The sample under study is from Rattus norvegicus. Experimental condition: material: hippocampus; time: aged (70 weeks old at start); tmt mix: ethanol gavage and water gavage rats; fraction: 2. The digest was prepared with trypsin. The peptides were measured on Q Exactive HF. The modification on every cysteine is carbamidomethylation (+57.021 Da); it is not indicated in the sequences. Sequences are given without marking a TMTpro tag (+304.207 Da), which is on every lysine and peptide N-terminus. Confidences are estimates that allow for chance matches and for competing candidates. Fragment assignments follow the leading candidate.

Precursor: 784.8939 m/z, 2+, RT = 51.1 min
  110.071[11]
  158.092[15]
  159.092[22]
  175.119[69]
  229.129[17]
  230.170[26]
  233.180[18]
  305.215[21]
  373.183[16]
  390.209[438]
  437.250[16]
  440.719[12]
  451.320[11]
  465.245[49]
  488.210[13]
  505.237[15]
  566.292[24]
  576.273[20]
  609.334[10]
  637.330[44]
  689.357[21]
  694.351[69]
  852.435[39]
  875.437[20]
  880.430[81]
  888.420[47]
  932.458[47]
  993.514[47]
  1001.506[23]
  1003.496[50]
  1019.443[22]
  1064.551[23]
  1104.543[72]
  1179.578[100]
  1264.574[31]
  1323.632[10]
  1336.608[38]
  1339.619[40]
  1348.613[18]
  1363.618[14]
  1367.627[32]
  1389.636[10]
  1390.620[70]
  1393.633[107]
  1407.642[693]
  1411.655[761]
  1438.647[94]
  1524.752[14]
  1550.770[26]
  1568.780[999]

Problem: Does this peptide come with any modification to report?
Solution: None.

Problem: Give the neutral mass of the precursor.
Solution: A neutral mass of 1567.773 Da follows from (m/z − 1.00728) × 2.

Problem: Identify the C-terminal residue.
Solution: Arginine, written R.

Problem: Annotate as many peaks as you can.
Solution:
y1-NH3	158.092
imm. W	159.092
y1	175.119
y2-NH3	229.129
cleaved tag	305.215
y4-NH3	373.183
y4	390.209
a1	437.250
b1	465.245
y5-NH3	488.210
y5	505.237
b2	566.292
y6	576.273
a3	609.334
b3	637.330
y7	689.357
b4	694.351
a5	852.435
y8	875.437
b5	880.430
y9	932.458
b6	993.514
y10	1003.496
b7	1064.551
y11	1104.543
b8	1179.578
b10	1323.632
p	1568.780

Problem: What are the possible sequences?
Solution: {"CTAGWLADGSAR": "firm, 99%"}

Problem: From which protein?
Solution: Hyaluronan and proteoglycan link protein 4 (Hapln4, A0ABK0LGA2), residues 425 to 436.

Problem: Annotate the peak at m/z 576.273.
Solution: mz=576.273; ion=y6; description=the last 6 residues (ADGSAR), charge 1+